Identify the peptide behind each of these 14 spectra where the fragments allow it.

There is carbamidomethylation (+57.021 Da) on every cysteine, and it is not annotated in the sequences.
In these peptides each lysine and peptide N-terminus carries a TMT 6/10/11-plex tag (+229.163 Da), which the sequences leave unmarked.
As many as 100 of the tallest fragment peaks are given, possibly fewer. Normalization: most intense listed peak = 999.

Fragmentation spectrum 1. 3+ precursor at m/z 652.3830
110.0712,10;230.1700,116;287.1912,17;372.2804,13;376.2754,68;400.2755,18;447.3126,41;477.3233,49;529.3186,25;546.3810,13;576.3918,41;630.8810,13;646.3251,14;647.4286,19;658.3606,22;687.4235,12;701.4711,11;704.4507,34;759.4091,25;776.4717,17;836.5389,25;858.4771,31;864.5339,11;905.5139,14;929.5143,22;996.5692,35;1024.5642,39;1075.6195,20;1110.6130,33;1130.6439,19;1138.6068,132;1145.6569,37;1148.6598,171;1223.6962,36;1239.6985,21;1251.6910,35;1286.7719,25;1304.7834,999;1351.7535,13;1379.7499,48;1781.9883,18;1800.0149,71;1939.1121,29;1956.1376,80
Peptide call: KNYCNIQVTK, high
PTMs: only the fixed ones | Monoisotopic mass: 1954.1279 Da | Cleavages seen: 8 of 9 | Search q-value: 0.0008 | Observed mass: 1954.127 Da | Order taken from the database: K1-N2
Explained peaks: 230.1700 (whole tag); 376.2754 (y1+); 477.3233 (y2+); 576.3918 (y3+); 687.4235 (y4-NH3+); 701.4711 (b2+); 704.4507 (y4+); 836.5389 (a3+); 864.5339 (b3+); 996.5692 (a4+); 1024.5642 (b4+); 1110.6130 (a5+); 1138.6068 (b5+); 1223.6962 (a6+); 1251.6910 (b6+); 1351.7535 (a7+); 1379.7499 (b7+)

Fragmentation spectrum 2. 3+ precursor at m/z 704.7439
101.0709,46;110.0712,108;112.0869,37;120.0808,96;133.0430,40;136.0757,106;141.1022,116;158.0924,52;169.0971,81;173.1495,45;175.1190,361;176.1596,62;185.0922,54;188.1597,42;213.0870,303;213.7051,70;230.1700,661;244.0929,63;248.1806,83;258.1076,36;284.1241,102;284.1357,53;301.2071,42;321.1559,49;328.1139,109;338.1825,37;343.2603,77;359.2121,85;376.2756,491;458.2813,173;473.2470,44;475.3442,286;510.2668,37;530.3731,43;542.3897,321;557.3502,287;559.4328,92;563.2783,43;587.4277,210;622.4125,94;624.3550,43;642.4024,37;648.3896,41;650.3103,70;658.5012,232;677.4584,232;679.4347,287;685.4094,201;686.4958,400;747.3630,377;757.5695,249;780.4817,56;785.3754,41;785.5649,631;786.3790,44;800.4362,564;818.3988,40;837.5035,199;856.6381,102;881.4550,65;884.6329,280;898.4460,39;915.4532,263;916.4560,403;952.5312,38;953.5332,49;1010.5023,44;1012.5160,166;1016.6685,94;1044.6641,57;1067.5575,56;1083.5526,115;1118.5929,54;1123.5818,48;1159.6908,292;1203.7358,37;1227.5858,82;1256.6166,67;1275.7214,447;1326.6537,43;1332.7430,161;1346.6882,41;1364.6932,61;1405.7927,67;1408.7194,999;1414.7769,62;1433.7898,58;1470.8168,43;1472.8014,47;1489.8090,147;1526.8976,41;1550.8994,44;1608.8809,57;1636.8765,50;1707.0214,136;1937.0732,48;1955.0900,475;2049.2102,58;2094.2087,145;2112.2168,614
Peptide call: ALIDQEVKNGIPSNR, low
Observed mass: 2111.210 Da
Explained peaks: 101.0709 (imm. Q); 112.0869 (imm. R-NH3); 158.0924 (y1-NH3+); 175.1190 (y1+); 230.1700 (whole tag); 301.2071 (b1+); 473.2470 (y4+); 642.4024 (b4+); 1470.8168 (y11+); 1526.8976 (b10+); 2112.2168 (precursor+)

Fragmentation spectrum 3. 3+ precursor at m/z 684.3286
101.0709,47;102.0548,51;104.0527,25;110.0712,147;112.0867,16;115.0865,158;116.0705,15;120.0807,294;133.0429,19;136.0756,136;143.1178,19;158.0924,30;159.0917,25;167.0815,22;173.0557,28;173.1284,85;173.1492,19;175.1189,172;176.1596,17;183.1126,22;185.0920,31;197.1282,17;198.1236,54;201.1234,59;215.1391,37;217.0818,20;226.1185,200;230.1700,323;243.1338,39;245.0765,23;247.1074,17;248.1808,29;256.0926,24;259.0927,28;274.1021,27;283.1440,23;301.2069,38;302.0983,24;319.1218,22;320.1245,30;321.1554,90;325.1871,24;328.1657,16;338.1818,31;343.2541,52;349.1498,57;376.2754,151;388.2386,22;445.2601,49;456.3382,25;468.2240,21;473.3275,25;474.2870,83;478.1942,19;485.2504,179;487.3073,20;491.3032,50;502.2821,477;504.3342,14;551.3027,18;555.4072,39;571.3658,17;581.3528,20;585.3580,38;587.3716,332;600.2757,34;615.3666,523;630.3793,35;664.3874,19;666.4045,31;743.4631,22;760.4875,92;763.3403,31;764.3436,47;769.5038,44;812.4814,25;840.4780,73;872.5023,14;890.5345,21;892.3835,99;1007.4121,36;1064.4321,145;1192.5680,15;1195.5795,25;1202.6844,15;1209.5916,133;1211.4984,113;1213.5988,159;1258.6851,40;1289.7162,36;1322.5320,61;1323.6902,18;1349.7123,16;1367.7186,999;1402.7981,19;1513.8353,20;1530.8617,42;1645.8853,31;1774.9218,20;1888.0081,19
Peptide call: ASGGLPQFGDEYDFYR, high
PTMs: only the fixed ones | Monoisotopic mass: 2049.9635 Da | Cleavages seen: 14 of 15 | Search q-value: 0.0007 | Observed mass: 2049.964 Da | Order taken from the database: P6-Q7
Explained peaks: 101.0709 (imm. Q); 102.0548 (imm. E); 112.0867 (imm. R-NH3); 120.0807 (imm. F); 136.0756 (imm. Y); 158.0924 (y1-NH3+); 175.1189 (y1+); 230.1700 (whole tag); 301.2069 (b1+); 302.0983 (int. GDE); 320.1245 (int. FGD); 321.1554 (y2-NH3+); 325.1871 (int. GGLP); 338.1818 (y2+); 388.2386 (b2+); 445.2601 (b3+); 468.2240 (y3-NH3+); 474.2870 (a4+); 485.2504 (y3+); 502.2821 (b4+); 587.3716 (a5+); 600.2757 (y4+); 615.3666 (b5+); 763.3403 (y5+); 812.4814 (a7+); 840.4780 (b7+); 892.3835 (y6+); 1007.4121 (y7+); 1064.4321 (y8+); 1211.4984 (y9+); 1322.5320 (y10-NH3+)

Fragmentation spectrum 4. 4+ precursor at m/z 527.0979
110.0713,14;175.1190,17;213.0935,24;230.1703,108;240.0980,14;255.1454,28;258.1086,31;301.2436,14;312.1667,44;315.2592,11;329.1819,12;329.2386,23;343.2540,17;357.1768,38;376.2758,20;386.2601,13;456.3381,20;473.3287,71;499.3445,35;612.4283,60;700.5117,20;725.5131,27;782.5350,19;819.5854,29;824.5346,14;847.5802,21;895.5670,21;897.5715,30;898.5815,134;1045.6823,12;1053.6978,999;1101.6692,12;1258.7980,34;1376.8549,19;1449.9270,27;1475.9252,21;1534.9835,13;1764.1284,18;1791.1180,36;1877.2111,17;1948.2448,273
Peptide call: IKFPTMKVPK, fairly high
PTMs: only the fixed ones | Monoisotopic mass: 2104.3618 Da | Cleavages seen: 6 of 9 | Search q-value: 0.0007 | Observed mass: 2104.362 Da | Order taken from the database: P4-T5, M6-V8
Explained peaks: 230.1703 (whole tag); 315.2592 (a1+); 343.2540 (b1+); 376.2758 (y1+); 473.3287 (y2+); 700.5117 (b2+); 819.5854 (a3+); 847.5802 (b3+); 1045.6823 (b5+); 1258.7980 (y7+)

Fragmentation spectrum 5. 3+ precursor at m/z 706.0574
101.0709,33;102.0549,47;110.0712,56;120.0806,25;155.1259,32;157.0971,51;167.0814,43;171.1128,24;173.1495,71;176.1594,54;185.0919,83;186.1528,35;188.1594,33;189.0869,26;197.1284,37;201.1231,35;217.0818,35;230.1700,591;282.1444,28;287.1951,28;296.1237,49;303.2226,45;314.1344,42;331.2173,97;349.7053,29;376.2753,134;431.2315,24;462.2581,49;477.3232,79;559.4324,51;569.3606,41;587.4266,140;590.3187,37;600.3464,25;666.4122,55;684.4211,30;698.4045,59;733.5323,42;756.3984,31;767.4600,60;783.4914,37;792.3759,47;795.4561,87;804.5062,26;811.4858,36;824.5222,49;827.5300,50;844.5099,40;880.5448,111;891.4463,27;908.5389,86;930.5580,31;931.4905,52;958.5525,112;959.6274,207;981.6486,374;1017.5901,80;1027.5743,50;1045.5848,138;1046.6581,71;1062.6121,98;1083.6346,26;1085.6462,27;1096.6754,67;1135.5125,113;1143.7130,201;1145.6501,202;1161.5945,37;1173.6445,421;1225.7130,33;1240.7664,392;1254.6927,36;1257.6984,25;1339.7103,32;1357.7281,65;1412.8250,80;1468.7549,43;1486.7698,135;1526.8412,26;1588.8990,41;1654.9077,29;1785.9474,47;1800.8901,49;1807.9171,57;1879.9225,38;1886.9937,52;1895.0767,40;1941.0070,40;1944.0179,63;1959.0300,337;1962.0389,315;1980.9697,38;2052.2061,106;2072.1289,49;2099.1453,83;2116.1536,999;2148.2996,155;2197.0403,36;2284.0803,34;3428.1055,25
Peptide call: TMQDSVEDFKTK, fairly high
PTMs: only the fixed ones | Monoisotopic mass: 2115.1490 Da | Cleavages seen: 9 of 11 | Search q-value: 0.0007 | Observed mass: 2115.150 Da | Order taken from the database: D4-S5, F9-K10
Explained peaks: 101.0709 (imm. Q); 102.0549 (imm. E); 120.0806 (imm. F); 230.1700 (whole tag); 303.2226 (a1+); 331.2173 (b1+); 376.2753 (y1+); 462.2581 (b2+); 477.3232 (y2+); 590.3187 (b3+); 792.3759 (b5+); 891.4463 (b6+); 981.6486 (y4+); 1096.6754 (y5+); 1135.5125 (b8+); 1225.7130 (y6+); 1526.8412 (y9+); 1654.9077 (y10+); 1785.9474 (y11+); 2116.1536 (precursor+)

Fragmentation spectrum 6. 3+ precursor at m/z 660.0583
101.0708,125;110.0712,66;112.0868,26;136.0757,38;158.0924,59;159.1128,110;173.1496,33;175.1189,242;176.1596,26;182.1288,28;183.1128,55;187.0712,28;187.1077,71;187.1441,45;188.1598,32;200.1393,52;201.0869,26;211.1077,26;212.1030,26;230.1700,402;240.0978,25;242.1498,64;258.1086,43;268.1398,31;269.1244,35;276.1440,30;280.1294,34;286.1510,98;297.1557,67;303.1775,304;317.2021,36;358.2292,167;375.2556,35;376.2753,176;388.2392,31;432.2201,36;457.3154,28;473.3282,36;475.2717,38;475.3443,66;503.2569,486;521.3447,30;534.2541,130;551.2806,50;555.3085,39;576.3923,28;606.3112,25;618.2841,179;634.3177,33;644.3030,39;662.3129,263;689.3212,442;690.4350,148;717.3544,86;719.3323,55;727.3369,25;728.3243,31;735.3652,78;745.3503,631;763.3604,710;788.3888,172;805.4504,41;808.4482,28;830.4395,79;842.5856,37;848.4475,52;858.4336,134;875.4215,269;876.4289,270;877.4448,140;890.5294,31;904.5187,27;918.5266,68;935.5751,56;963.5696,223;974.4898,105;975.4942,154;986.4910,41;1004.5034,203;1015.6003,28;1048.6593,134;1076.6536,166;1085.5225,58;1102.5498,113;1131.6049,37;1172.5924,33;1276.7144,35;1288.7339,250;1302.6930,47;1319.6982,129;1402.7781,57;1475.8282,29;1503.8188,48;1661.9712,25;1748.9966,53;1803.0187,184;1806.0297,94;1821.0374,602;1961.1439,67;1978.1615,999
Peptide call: SASMKLPDNTVK, fairly high
PTMs: only the fixed ones | Monoisotopic mass: 1977.1537 Da | Cleavages seen: 10 of 11 | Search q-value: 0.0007 | Observed mass: 1977.153 Da | Order taken from the database: P7-D8
Explained peaks: 230.1700 (whole tag); 317.2021 (b1+); 376.2753 (y1+); 388.2392 (b2+); 475.2717 (b3+); 475.3443 (y2+); 576.3923 (y3+); 606.3112 (b4+); 690.4350 (y4+); 935.5751 (a5+); 963.5696 (b5+); 1015.6003 (y7+); 1048.6593 (a6+); 1076.6536 (b6+); 1288.7339 (b8+); 1402.7781 (b9+); 1475.8282 (a10+); 1503.8188 (b10+); 1661.9712 (y11+); 1978.1615 (precursor+)

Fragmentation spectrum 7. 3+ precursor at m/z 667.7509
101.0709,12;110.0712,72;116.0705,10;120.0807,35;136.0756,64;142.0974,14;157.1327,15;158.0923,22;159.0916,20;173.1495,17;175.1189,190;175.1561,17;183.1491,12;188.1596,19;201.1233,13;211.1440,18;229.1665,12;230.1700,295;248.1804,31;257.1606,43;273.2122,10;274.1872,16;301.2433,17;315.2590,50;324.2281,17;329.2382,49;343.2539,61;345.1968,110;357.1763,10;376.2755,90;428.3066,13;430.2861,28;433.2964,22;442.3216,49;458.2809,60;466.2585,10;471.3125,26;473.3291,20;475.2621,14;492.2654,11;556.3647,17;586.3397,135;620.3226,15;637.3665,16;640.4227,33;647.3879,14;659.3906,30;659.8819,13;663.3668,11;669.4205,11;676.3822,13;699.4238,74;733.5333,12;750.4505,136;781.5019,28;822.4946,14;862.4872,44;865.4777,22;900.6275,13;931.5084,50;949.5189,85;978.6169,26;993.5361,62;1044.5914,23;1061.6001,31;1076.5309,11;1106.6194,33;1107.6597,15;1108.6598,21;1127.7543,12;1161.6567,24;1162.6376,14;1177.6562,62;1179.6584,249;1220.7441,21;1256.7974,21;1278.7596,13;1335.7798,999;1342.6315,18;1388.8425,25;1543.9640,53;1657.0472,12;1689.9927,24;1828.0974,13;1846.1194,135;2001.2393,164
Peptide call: DLPLLIENMKK, fairly high
PTMs: only the fixed ones | Monoisotopic mass: 2000.2313 Da | Cleavages seen: 7 of 10 | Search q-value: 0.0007 | Observed mass: 2000.231 Da | Order taken from the database: P3-L5, N8-M9
Explained peaks: 230.1700 (whole tag); 345.1968 (b1+); 376.2755 (y1+); 430.2861 (a2+); 458.2809 (b2+); 733.5333 (y2+); 781.5019 (b5+); 978.6169 (y4+); 1107.6597 (y5+); 1108.6598 (y5+ iso1); 1220.7441 (y6+); 1543.9640 (y9+); 1657.0472 (y10+); 2001.2393 (precursor+)

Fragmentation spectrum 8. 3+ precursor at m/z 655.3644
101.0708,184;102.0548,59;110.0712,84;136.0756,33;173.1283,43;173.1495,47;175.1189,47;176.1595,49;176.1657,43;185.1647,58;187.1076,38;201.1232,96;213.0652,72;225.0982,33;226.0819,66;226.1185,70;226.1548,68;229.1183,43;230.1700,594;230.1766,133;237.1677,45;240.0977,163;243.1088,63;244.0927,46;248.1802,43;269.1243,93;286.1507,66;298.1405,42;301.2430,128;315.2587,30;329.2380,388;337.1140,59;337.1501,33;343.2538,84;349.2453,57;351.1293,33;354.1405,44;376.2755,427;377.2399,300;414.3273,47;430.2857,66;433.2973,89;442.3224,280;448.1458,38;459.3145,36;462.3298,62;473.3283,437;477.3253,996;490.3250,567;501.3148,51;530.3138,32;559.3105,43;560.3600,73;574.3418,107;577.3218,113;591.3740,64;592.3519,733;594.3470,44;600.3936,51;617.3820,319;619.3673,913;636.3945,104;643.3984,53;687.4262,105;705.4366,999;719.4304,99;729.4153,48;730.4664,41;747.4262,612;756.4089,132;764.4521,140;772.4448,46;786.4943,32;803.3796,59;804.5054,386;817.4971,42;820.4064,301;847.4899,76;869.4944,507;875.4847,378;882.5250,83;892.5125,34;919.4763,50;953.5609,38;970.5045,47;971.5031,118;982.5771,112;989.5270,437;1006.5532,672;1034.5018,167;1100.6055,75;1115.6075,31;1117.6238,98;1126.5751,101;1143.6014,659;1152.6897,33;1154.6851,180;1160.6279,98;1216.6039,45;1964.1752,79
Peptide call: ISM[+15.9949]QDVDLSLGSPK, fairly high
PTMs: oxidation on M3 | Monoisotopic mass: 1963.0702 Da | Cleavages seen: 12 of 13 | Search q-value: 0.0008 | Observed mass: 1963.071 Da | Order taken from the database: Q4-D5
Explained peaks: 101.0708 (imm. Q); 230.1700 (whole tag); 237.1677 (y2++); 315.2587 (a1+); 343.2538 (b1+); 376.2755 (y1+); 430.2857 (b2+); 473.3283 (y2+); 559.3105 (b3-H2O+); 560.3600 (y3+); 577.3218 (b3+); 617.3820 (y4+); 730.4664 (y5+); 756.4089 (b5-CH4SO+); 803.3796 (b5-NH3+); 817.4971 (y6+); 820.4064 (b5+); 919.4763 (b6+); 970.5045 (b7-CH4SO+); 1034.5018 (b7+); 1216.6039 (b9-H2O+)

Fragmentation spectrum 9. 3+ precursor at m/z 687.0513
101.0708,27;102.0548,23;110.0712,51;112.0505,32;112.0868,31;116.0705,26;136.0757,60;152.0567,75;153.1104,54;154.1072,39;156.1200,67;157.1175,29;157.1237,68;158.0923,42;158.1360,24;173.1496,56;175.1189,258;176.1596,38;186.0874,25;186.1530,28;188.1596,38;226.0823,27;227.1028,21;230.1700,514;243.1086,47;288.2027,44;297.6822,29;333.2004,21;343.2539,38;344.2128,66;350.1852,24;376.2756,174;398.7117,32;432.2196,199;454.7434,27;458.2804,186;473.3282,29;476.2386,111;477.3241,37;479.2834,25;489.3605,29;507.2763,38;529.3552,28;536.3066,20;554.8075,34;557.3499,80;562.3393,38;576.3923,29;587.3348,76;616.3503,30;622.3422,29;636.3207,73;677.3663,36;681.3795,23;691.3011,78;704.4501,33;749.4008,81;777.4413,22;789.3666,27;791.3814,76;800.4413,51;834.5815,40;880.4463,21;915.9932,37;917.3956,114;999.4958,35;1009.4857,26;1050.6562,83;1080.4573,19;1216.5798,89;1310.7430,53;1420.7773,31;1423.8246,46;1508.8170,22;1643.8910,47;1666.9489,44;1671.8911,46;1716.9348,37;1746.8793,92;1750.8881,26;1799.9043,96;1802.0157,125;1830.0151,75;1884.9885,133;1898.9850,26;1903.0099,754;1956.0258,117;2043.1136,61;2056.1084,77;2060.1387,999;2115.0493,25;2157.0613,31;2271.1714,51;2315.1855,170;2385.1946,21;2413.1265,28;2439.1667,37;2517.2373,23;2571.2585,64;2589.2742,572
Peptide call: NYELMESEKTK, fairly high
PTMs: only the fixed ones | Monoisotopic mass: 2058.1276 Da | Cleavages seen: 9 of 10 | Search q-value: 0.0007 | Observed mass: 2058.132 Da | Order taken from the database: S7-E8
Explained peaks: 102.0548 (imm. E); 136.0757 (imm. Y); 230.1700 (whole tag); 344.2128 (b1+); 376.2756 (y1+); 477.3241 (y2+); 479.2834 (a2+); 507.2763 (b2+); 636.3207 (b3+); 681.3795 (precursor-NH3+++); 749.4008 (b4+); 834.5815 (y3+); 880.4463 (b5+); 1009.4857 (b6+); 1050.6562 (y5+); 1310.7430 (y7+); 1423.8246 (y8+)

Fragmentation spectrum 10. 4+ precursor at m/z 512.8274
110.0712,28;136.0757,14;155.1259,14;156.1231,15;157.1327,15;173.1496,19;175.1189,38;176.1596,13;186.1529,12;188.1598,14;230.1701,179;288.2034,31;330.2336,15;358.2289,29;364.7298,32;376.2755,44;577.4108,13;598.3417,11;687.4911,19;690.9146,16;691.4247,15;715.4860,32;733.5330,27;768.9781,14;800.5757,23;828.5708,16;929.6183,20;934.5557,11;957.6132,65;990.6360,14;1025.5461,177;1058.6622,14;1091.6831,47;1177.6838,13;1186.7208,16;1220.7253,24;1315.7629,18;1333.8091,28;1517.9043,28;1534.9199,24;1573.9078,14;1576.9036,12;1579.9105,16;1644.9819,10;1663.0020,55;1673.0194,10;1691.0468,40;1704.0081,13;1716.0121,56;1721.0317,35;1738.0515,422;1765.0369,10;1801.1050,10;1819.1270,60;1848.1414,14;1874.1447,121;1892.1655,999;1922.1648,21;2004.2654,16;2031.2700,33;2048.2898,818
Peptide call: QKLETQEKK, fairly high
PTMs: only the fixed ones | Monoisotopic mass: 2047.2813 Da | Cleavages seen: 8 of 8 | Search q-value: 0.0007 | Observed mass: 2047.280 Da | Order taken from the database: none
Explained peaks: 230.1701 (whole tag); 330.2336 (a1+); 358.2289 (b1+); 376.2755 (y1+); 687.4911 (a2+); 715.4860 (b2+); 733.5330 (y2+); 800.5757 (a3+); 828.5708 (b3+); 929.6183 (a4+); 957.6132 (b4+); 990.6360 (y4+); 1058.6622 (b5+); 1091.6831 (y5+); 1186.7208 (b6+); 1220.7253 (y6+); 1315.7629 (b7+); 1333.8091 (y7+); 1673.0194 (b8+); 2048.2898 (precursor+)

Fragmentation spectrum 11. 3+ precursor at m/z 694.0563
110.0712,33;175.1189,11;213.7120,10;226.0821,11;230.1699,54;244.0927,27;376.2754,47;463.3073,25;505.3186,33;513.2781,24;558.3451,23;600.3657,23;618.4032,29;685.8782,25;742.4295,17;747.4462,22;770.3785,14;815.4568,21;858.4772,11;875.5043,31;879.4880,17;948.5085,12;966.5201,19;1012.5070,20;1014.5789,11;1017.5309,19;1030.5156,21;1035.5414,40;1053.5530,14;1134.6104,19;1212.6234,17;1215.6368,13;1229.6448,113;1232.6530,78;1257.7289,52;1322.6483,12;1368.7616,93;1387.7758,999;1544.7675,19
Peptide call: SAGLPSHSSVISQHSK, fairly high
PTMs: only the fixed ones | Monoisotopic mass: 2079.1478 Da | Cleavages seen: 9 of 15 | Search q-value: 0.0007 | Observed mass: 2079.147 Da | Order taken from the database: S1-L4, P5-S6, V10-I11, S12-Q13
Explained peaks: 110.0712 (imm. H); 230.1699 (whole tag); 376.2754 (y1+); 463.3073 (y2+); 558.3451 (b4+); 600.3657 (y3+); 742.4295 (b6+); 815.4568 (y5+); 879.4880 (b7+); 948.5085 (b8-H2O+); 966.5201 (b8+); 1035.5414 (b9-H2O+); 1053.5530 (b9+); 1134.6104 (b10-H2O+)

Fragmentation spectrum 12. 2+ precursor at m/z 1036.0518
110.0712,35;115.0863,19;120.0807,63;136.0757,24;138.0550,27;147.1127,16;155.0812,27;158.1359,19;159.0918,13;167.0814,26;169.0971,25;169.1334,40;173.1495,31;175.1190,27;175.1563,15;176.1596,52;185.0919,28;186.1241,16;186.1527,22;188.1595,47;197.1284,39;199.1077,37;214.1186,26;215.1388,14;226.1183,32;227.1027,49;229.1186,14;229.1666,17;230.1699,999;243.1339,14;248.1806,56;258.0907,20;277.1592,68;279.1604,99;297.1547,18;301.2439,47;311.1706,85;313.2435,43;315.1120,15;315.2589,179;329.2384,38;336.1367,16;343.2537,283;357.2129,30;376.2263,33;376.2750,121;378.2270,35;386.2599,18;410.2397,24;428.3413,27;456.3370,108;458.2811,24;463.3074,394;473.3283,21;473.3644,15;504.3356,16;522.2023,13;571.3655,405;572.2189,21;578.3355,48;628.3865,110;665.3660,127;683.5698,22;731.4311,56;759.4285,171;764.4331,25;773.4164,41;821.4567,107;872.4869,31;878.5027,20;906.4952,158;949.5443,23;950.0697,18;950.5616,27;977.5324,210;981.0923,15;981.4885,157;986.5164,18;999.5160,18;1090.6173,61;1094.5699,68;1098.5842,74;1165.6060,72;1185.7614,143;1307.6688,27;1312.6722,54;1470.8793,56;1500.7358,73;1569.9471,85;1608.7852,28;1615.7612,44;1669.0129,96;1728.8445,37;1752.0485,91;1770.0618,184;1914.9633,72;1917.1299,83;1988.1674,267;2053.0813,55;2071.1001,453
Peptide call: ILDGMFAICGVSDSK, high
PTMs: only the fixed ones | Monoisotopic mass: 2070.0895 Da | Cleavages seen: 14 of 14 | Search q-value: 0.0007 | Observed mass: 2070.089 Da | Order taken from the database: none
Explained peaks: 120.0807 (imm. F); 229.1186 (int. LD); 230.1699 (whole tag); 315.2589 (a1+); 336.1367 (int. GMF); 343.2537 (b1+); 376.2750 (y1+); 428.3413 (a2+); 456.3370 (b2+); 463.3074 (y2+); 571.3655 (b3+); 578.3355 (y3+); 628.3865 (b4+); 665.3660 (y4+); 731.4311 (a5+); 759.4285 (b5+); 764.4331 (y5+); 821.4567 (y6+); 878.5027 (a6+); 906.4952 (b6+); 977.5324 (b7+); 981.4885 (y7+); 1090.6173 (b8+); 1094.5699 (y8+); 1165.6060 (y9+); 1307.6688 (b10+); 1312.6722 (y10+); 1500.7358 (y12+); 1608.7852 (b13+); 1615.7612 (y13+); 1728.8445 (y14+); 2071.1001 (precursor+)

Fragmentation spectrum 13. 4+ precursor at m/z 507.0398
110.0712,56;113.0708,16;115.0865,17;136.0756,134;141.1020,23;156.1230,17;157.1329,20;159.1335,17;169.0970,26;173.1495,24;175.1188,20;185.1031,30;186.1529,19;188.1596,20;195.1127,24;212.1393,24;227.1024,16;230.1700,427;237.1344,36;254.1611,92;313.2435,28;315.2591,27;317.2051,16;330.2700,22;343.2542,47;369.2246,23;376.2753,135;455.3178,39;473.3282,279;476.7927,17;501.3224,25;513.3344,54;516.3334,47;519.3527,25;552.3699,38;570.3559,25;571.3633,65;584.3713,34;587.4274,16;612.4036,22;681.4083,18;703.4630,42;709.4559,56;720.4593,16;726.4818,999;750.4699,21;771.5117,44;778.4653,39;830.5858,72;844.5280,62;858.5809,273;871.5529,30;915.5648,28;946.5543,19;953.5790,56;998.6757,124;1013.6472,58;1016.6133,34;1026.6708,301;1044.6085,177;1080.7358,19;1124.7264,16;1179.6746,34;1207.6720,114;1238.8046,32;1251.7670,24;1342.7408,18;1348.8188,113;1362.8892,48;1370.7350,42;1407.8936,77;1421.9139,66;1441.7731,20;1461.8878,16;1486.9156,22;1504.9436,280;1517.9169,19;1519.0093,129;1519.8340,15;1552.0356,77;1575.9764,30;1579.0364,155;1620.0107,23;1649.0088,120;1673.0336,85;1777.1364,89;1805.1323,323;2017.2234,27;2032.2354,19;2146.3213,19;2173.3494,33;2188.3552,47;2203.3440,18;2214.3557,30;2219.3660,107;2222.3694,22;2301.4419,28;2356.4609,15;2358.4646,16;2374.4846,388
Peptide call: AKADAEYYAAHK, fairly high
PTMs: only the fixed ones | Monoisotopic mass: 2024.1300 Da | Cleavages seen: 8 of 11 | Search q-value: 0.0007 | Observed mass: 2024.130 Da | Order taken from the database: A1-D4
Explained peaks: 110.0712 (imm. H); 136.0756 (imm. Y); 230.1700 (whole tag); 376.2753 (y1+); 513.3344 (y2+); 584.3713 (y3+); 844.5280 (b4+); 915.5648 (b5+); 1016.6133 (a6+); 1044.6085 (b6+); 1179.6746 (a7+); 1207.6720 (b7+); 1342.7408 (a8+); 1370.7350 (b8+); 1441.7731 (b9+)

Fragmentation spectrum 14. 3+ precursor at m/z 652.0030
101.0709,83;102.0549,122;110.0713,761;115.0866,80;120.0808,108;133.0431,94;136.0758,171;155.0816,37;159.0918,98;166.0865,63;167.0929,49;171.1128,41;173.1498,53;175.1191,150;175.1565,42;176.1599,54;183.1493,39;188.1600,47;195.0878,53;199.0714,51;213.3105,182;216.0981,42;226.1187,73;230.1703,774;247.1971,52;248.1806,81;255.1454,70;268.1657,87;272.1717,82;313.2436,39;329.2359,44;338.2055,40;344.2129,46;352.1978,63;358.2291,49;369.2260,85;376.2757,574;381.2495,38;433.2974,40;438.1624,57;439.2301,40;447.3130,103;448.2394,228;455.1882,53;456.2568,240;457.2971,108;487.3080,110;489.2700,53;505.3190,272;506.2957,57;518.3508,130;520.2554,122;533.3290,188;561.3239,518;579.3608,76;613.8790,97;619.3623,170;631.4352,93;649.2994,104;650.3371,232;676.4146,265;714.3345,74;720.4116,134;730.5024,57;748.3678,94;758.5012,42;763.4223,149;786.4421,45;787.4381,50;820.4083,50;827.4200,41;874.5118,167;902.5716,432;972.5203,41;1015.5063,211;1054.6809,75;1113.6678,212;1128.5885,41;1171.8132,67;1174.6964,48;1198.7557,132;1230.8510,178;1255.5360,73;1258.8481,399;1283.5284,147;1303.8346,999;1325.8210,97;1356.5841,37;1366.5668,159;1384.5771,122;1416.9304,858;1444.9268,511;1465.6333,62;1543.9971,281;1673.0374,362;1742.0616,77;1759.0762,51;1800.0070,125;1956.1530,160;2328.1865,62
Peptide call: MQCVATCPTPPLPPR, fairly high
PTMs: only the fixed ones | Monoisotopic mass: 1952.9837 Da | Cleavages seen: 9 of 14 | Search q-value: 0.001 | Observed mass: 1952.987 Da | Order taken from the database: M1-Q2, A5-C7, P8-T9, P11-L12
Explained peaks: 101.0709 (imm. Q); 133.0431 (imm. C(cam)); 175.1191 (y1+); 230.1703 (whole tag); 255.1454 (y2-NH3+); 272.1717 (y2+); 352.1978 (y3-NH3+); 369.2260 (y3+); 489.2700 (b2+); 579.3608 (y5+); 649.2994 (b3+); 676.4146 (y6+); 748.3678 (b4+); 874.5118 (y8+)

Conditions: The sample was prepared from Homo sapiens. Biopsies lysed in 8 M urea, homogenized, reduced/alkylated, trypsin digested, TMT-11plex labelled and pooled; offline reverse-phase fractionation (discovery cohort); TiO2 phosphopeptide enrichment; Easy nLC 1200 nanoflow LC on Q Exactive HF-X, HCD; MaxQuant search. For digestion, trypsin was used. MS instrument: Q Exactive HF-X. Peaks come from MaxQuant's processed lists, in which most multiply charged fragments are given as 1+.